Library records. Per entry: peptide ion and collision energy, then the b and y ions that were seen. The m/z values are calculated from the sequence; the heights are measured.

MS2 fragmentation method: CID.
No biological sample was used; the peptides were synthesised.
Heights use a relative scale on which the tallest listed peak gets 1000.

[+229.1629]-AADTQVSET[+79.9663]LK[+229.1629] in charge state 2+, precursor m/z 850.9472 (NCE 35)
'301.207','60' b1
'372.244','60' b2
'376.276','650' y1
'487.271','1000' b3
'489.360','870' y2
'588.319','70' b4
'607.815','20' y8^2
'670.374','70' y3
'700.847','50' y10^2
'716.378','220' b5
'799.416','30' y4
'815.446','430' b6
'886.448','180' y5
'902.478','90' b7
'985.517','100' y6
'1031.521','210' b8
'1113.575','20' y7
'1212.535','20' b9
'1214.623','390' y8
'1325.619','180' b10
'1329.650','60' y9
'1400.687','20' y10

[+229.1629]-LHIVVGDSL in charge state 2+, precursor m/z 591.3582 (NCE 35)
'219.134','50' y2
'334.161','20' y3
'343.254','40' b1
'346.736','260' b4^2
'391.182','50' y4
'396.271','230' b5^2
'424.781','70' b6^2
'480.313','290' b2
'482.295','1000' b7^2
'490.251','440' y5
'525.811','910' b8^2
'692.466','720' b4
'702.403','30' y7
'791.534','570' b5
'839.462','20' y8
'848.556','70' b6
'963.582','80' b7

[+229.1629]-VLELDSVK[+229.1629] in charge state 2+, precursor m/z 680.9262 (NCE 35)
'329.239','230' b1
'376.276','250' y1
'442.323','150' b2
'475.344','80' y2
'562.376','1000' y3
'571.365','400' b3
'684.449','20' b4
'790.487','260' y5
'799.476','880' b5
'886.508','110' b6
'919.530','200' y6
'985.577','90' b7
'1032.614','400' y7

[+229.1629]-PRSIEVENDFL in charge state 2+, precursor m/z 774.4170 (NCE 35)
'279.170','10' y2
'406.745','50' b5^2
'456.279','30' b6^2
'483.324','10' b2
'520.801','90' b7^2
'570.356','20' b3
'577.822','40' b8^2
'635.335','1000' b9^2
'683.440','30' b4
'708.870','510' b10^2
'736.351','10' y6
'812.483','80' b5
'911.551','80' b6
'1040.594','70' b7
'1154.637','30' b8
'1269.664','60' b9

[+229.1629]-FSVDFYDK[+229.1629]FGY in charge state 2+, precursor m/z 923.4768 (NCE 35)
'377.239','60' b1
'464.271','80' b2
'563.339','50' b3
'678.366','450' b4
'730.895','90' b8^2
'743.429','1000' y4
'804.429','80' b9^2
'825.434','80' b5
'832.940','280' b10^2
'858.456','120' y5
'988.498','60' b6
'1021.519','130' y6
'1103.525','470' b7
'1168.588','740' y7
'1283.615','130' y8
'1382.683','50' y9
'1469.715','110' y10

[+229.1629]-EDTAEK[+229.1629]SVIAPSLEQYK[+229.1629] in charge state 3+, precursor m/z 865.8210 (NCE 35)
'359.213','40' b1
'376.276','120' y1
'474.240','220' b2
'539.339','160' y2
'547.308','130' y7^2
'566.816','120' b6^2
'575.287','30' b3
'582.827','30' y8^2
'610.332','250' b7^2
'646.325','320' b4
'659.866','860' b8^2
'667.398','190' y3
'716.408','830' b9^2
'751.927','1000' b10^2
'775.367','110' b5
'796.440','140' y4
'800.453','40' b11^2
'843.969','90' b12^2
'900.511','70' b13^2
'909.524','70' y5
'911.048','120' y12^2
'965.033','240' b14^2
'975.569','50' y13^2
'996.556','80' y6
'1011.088','30' y14^2
'1029.062','80' b15^2
'1061.612','330' y15^2
'1093.609','960' y7
'1110.594','60' b16^2
'1119.125','110' y16^2
'1132.625','20' b6
'1164.646','370' y8
'1219.657','270' b7
'1277.730','230' y9
'1318.725','40' b8
'1376.799','30' y10
'1431.810','80' b9
'1463.831','40' y11
'1502.847','110' b10

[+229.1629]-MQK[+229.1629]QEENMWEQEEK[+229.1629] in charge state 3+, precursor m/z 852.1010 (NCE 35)
'361.211','70' b1
'376.276','340' y1
'423.767','40' b3^2
'487.797','100' b4^2
'489.269','60' b2
'505.318','310' y2
'539.274','40' y6^2
'552.318','210' b5^2
'604.795','30' y7^2
'616.839','310' b6^2
'634.361','260' y3
'661.816','30' y8^2
'673.861','1000' b7^2
'726.337','160' y9^2
'739.381','990' b8^2
'762.419','400' y4
'790.859','60' y10^2
'832.420','440' b9^2
'891.462','470' y5
'896.942','850' b10^2
'960.971','310' b11^2
'974.586','60' b4
'1025.492','340' b12^2
'1033.517','80' y12^2
'1077.541','400' y6
'1090.014','200' b13^2
'1097.546','140' y13^2
'1103.628','40' b5
'1208.582','80' y7
'1232.671','70' b6
'1322.625','100' y8
'1346.714','70' b7
'1451.667','50' y9
'1477.754','40' b8
'1580.710','20' y10
'1663.834','30' b9
'1792.876','20' b10

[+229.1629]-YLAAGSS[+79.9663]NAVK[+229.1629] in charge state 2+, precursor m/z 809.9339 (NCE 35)
'376.276','1000' y1
'393.234','500' b1
'414.215','50' y5^2
'457.731','40' y6^2
'475.344','340' y2
'486.242','60' y7^2
'506.318','600' b2
'521.760','60' y8^2
'546.381','200' y3
'557.279','90' y9^2
'577.355','640' b3
'648.392','630' b4
'660.424','770' y4
'705.413','310' b5
'792.445','920' b6
'827.423','70' y5
'914.455','90' y6
'959.444','70' b7
'971.476','450' y7
'1042.513','290' y8
'1073.487','110' b8
'1113.550','260' y9
'1144.524','200' b9
'1226.634','150' y10
'1243.592','410' b10

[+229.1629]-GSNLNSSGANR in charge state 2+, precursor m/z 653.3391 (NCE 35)
'287.192','145' b1
'289.162','60' y2
'296.146','12' y6^2
'360.199','48' y3
'374.224','133' b2
'409.709','48' y8^2
'417.220','337' y4
'466.731','24' y9^2
'488.267','711' b3
'504.252','265' y5
'510.247','434' y10^2
'591.284','470' y6
'601.351','711' b4
'705.327','603' y7
'715.394','1000' b5
'802.426','470' b6
'818.411','446' y8
'889.458','506' b7
'932.454','265' y9
'946.479','410' b8
'1017.516','506' b9
'1019.486','277' y10
'1131.559','952' b10

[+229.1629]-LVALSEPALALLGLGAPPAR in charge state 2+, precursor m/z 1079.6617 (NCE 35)
'343.254','150' b1
'440.262','160' y4
'442.323','300' b2
'511.299','70' y5
'513.360','380' b3
'518.319','20' y11^2
'568.320','70' y6
'574.861','20' y12^2
'610.380','30' y13^2
'626.444','270' b4
'658.906','30' y14^2
'681.404','40' y7
'713.476','210' b5
'723.427','20' y15^2
'738.426','160' y8
'766.943','20' y16^2
'823.485','20' y17^2
'842.518','610' b6
'851.510','130' y9
'859.004','40' y18^2
'908.538','40' y19^2
'939.571','70' b7
'964.594','220' y10
'1010.608','100' b8
'1035.631','350' y11
'1123.692','90' b9
'1148.715','90' y12
'1194.729','160' b10
'1219.752','40' y13
'1307.814','80' b11
'1316.805','1000' y14
'1420.898','120' b12
'1445.848','230' y15
'1477.919','40' b13
'1532.880','540' y16
'1591.003','50' b14
'1645.964','200' y17
'1648.025','70' b15
'1717.001','190' y18
'1719.062','210' b16
'1816.069','180' y19
'1984.204','20' b19